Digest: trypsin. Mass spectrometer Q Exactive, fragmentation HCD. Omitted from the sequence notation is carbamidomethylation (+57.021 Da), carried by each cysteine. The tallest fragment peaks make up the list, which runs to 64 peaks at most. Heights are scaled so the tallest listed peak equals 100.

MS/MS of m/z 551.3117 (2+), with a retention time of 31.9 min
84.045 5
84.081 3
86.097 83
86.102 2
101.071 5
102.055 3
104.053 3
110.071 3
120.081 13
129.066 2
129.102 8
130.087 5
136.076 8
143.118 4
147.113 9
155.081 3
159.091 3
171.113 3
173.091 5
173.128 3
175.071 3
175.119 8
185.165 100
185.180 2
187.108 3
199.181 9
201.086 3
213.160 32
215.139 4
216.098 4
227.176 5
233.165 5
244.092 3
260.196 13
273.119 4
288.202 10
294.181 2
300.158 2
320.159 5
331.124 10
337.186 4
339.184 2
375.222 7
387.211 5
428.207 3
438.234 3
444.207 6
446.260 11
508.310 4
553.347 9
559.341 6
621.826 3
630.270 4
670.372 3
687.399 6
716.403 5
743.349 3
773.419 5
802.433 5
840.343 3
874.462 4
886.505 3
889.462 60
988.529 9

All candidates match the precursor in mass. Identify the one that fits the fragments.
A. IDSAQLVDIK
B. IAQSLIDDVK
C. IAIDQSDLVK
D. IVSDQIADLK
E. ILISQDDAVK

The peptide is IVSDQIADLK (D). Matching the b and y ions to the spectrum gives 4 for A, 2 for B, 3 for C, 10 for D and 5 for E.

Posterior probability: 0.99
Fragment ions:
- 147.113: y1 +K
- 260.196: y2 +L
- 375.222: y3 +D
- 446.260: y4 +A
- 559.341: y5 +I
- 687.399: y6 +Q
- 802.433: y7 +D
- 889.462: y8 +S
- 988.529: y9 +V
- 213.160: b2 +IV
- 129.102: y1-H2O
- 130.087: y1-NH3
- 670.372: y6-NH3
- 185.165: a2
- 187.108: internal VS
- 216.098: internal DQ-CO
- 244.092: internal DQ
- 331.124: internal SDQ
- 444.207: internal SDQI
- 84.045: imm. Q-NH3
- 84.081: imm. K-NH3
- 86.097: imm. L/I
- 101.071: imm. Q